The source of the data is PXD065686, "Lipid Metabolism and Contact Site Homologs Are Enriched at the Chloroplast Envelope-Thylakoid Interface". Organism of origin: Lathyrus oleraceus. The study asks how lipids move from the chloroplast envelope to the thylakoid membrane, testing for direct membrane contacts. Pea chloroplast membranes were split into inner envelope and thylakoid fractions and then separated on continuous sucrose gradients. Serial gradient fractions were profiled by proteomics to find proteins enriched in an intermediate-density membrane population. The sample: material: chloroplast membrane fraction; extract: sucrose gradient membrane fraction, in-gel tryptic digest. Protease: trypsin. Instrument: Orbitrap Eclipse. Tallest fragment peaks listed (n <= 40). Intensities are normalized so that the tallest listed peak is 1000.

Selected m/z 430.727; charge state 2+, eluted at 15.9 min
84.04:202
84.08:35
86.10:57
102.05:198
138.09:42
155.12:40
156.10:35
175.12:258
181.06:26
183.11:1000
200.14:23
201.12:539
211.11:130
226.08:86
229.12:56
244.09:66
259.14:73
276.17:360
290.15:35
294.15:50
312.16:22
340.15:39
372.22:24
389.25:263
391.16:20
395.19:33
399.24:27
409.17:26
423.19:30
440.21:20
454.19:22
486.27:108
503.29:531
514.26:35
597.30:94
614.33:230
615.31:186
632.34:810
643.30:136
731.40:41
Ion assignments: 175.12 is y1, 276.17 is y2, 389.25 is y3, 503.29 is y4, 632.34 is y5, 731.40 is y6, 229.12 is b2, 259.14 is y2-17, 372.22 is y3-17, 486.27 is y4-17, 614.33 is y5-18, 615.31 is y5-17, 211.11 is b2-18, 340.15 is b3-18, 454.19 is b4-18, 102.05 is a1, 201.12 is a2, 226.08 is internal EN-18, 244.09 is internal EN, 84.04 is Imm-E-18, 86.10 is Imm-L/I
Interpretation: EVENLTR (confidence 99%)
Monoisotopic mass: 859.4399 Da | Matched intensity: 71% | Bond coverage: 6 of 6 | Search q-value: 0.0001 | Precursor neutral mass: 859.439 Da | Order not fixed by the main ion series: none